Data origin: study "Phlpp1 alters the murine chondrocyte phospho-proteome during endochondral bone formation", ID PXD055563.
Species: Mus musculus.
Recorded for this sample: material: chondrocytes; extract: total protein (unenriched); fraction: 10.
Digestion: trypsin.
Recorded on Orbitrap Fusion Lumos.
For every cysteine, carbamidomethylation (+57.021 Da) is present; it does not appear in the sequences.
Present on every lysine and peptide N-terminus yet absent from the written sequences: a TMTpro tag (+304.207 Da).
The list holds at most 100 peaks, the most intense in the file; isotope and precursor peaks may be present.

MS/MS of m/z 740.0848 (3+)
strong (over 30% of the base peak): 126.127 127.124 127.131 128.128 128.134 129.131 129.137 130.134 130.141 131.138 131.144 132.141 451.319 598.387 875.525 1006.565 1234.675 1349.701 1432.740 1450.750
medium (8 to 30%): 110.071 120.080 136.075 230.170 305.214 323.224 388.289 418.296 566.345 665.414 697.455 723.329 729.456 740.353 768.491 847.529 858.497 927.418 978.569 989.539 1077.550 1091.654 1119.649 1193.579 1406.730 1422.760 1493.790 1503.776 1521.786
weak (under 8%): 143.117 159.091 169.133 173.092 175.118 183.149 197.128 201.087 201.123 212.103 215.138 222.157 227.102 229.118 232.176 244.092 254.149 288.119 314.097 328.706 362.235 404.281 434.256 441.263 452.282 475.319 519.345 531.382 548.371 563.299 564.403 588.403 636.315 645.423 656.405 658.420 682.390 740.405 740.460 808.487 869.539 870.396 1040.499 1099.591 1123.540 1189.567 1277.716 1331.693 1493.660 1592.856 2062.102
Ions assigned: y1 +K at 451.319 | y2 +F at 598.387 | y3 +V at 697.455 | y4 +A at 768.491 | y5 +T at 869.539 | y7 +DD at 1099.591 | b5 at 875.525 | b6 +M at 1006.565 | b7 +I at 1119.649 | b8 +D at 1234.675 | b9 +D at 1349.701 | b10 +T at 1450.750 | b11 +A at 1521.786 | b3-NH3 at 658.420 | b4-NH3 at 729.456 | b5-NH3 at 858.497 | b6-NH3 at 989.539 | b9-H2O at 1331.693 | b10-H2O at 1432.740 | b11-H2O at 1503.776 | a5 at 847.529 | a6 at 978.569 | a7 at 1091.654 | a10 at 1422.760 | a11 at 1493.790 | int(TA) at 173.092 | int(TL-H2O) at 197.128 | int(AE) at 201.087 | int(ID-CO) at 201.123 | int(TL) at 215.138 | int(ID) at 229.118 | int(DTA) at 288.119 | immonium F at 120.080 | tag ion at 305.214 | reporter ion at 126.127 | reporter ion at 127.124 | reporter ion at 127.131 | reporter ion at 128.128 | reporter ion at 128.134 | reporter ion at 129.131 | reporter ion at 129.137 | reporter ion at 130.134 | reporter ion at 130.141 | reporter ion at 131.138 | reporter ion at 131.144 | reporter ion at 132.141
Possible sequences:
- RTLAEMIDDTAVFK: 99%
Mods: only the fixed ones; Elemental formula: C86[13C]14H166N20[15N]4O29S; Calculated monoisotopic mass: 2217.2324 Da; Precursor error: +0.1 ppm; Bonds covered: 9 of 13; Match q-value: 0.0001; From protein: Inhibitor of nuclear factor kappa-B kinase-interacting protein (Ikbip, Q9DBZ1); Organism: Mus musculus; Precursor neutral mass: 2217.233 Da; Order taken from the database: R1-E5